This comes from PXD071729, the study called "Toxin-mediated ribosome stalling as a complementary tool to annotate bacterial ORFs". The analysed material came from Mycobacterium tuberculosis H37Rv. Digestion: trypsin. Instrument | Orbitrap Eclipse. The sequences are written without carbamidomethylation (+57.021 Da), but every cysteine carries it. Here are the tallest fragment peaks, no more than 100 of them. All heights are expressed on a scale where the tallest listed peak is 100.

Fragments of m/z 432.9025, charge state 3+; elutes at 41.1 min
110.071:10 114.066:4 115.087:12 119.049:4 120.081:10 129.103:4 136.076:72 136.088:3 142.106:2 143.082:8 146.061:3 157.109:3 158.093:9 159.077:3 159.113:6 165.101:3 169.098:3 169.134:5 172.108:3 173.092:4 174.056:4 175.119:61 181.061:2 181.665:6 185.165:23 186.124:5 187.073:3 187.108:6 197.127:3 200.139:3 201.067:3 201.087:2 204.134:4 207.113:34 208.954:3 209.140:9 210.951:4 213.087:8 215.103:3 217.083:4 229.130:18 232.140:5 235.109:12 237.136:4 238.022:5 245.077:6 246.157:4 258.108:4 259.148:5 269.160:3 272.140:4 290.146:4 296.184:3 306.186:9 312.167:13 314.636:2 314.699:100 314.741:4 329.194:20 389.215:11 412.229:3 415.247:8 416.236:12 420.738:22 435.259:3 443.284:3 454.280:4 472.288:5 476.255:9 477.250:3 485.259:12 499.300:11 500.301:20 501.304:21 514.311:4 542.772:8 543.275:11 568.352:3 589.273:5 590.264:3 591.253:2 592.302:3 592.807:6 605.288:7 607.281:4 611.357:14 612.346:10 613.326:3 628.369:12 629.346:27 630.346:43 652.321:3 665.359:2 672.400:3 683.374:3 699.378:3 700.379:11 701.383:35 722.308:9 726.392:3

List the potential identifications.
IVDEPDPVTRR (firm)

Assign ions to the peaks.
314.699 → y5^2+
175.119 → y1
185.165 → a2
420.738 → y7^2+
611.357 → y5-NH3
485.259 → y8^2+
306.186 → y5-NH3^2+
476.255 → y8-H2O^2+
158.093 → y1-NH3
415.247 → y3-NH3
542.772 → y9^2+
514.311 → y4-NH3
454.280 → PVTR internal
592.302 → y10^2+
157.109 → y1-H2O
412.229 → y7-NH3^2+
726.392 → y6-NH3

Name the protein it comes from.
Probable short-chain type dehydrogenase (Rv1865c, P95150), residues 106 to 116.

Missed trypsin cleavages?
Cleavage was missed after R10, for a total of 1.

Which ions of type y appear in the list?
y1, y5, y7, y8, y9 and y10.